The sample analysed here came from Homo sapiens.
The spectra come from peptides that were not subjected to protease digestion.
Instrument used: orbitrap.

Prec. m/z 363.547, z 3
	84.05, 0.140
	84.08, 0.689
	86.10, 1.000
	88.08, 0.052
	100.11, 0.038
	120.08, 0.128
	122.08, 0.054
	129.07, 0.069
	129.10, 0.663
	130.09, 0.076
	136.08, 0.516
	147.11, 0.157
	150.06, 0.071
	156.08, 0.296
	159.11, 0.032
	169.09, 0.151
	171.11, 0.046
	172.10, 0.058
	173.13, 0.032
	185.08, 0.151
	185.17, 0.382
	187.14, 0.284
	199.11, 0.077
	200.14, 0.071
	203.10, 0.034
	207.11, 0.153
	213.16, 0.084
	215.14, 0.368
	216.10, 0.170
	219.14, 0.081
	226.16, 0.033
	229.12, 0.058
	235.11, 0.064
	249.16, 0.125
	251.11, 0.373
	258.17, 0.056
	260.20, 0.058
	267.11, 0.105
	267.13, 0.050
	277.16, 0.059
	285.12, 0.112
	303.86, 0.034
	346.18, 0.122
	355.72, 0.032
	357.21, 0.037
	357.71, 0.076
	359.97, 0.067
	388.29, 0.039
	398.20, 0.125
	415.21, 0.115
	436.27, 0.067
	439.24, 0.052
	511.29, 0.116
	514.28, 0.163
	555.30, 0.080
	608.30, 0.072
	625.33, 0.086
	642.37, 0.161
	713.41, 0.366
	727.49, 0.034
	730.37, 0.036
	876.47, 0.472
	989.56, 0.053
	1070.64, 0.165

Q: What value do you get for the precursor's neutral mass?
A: 1087.619 Da; that is (m/z − 1.00728) times 3.

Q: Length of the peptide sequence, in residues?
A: A total of 9 residues.

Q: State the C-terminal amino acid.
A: K, lysine.

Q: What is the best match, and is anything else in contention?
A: VLYAKVHMK - 99%

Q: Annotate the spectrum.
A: 84.08 -> imm K-NH3 | 86.10 -> imm L/I | 129.10 -> y1-H2O | 130.09 -> y1-NH3 | 136.08 -> imm Y | 147.11 -> y1 | 185.17 -> a2 | 213.16 -> b2 | 357.21 -> y6^2+ | 415.21 -> y3 | 436.27 -> internal AKVH | 514.28 -> y4 | 642.37 -> y5 | 713.41 -> y6 | 876.47 -> y7 | 989.56 -> y8

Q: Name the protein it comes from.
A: Activating signal cointegrator 1 complex subunit 1 (ASCC1, Q8N9N2), residues 264 to 272.